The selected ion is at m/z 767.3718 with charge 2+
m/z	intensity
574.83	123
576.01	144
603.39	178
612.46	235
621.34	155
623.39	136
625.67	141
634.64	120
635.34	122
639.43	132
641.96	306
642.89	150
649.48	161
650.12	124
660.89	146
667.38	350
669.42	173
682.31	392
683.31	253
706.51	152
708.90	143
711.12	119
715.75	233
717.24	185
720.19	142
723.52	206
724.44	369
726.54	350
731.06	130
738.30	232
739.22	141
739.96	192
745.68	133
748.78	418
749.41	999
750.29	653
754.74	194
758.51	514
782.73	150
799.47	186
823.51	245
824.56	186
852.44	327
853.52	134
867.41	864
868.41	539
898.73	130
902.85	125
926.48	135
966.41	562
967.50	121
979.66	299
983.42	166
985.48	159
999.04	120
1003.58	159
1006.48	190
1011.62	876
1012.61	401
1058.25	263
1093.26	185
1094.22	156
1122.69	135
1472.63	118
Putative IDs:
  FYTGVVGQPM(ox)YQK, 98%
Mods: oxidation on M10 | Mass error: -2.8 ppm | Intensity explained: 28% | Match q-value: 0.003 | Neutral mass: 1532.729 Da | Order taken from the database: F1-Y2, G4-V5, P9-K13
Annotated peaks: 612.46 (y11++) | 667.38 (b6) | 682.31 (y5) | 724.44 (b7) | 758.51 (parent-H2O++) | 852.44 (b8) | 853.52 (b8 isotope) | 867.41 (y7) | 868.41 (y7 isotope) | 966.41 (y8) | 967.50 (y8 isotope) | 1122.69 (y10)

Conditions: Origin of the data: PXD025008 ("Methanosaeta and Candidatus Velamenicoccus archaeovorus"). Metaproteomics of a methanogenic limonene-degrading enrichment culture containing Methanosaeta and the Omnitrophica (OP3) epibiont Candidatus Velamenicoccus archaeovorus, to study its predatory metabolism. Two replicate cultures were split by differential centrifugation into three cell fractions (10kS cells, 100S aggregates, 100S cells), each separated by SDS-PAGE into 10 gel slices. Sample details: run type: fraction series; organism: Methanosaeta and Candidatus Velamenicoccus archaeovorus (enrichment culture); material: cells; medium: methanogenic medium with limonene as carbon source; fraction: gel slice 01. The digestion used trypsin. Mass spectrometer LTQ Orbitrap Velos, fragmentation CID. Low-resolution MS/MS; allow 0.5 m/z on fragment masses.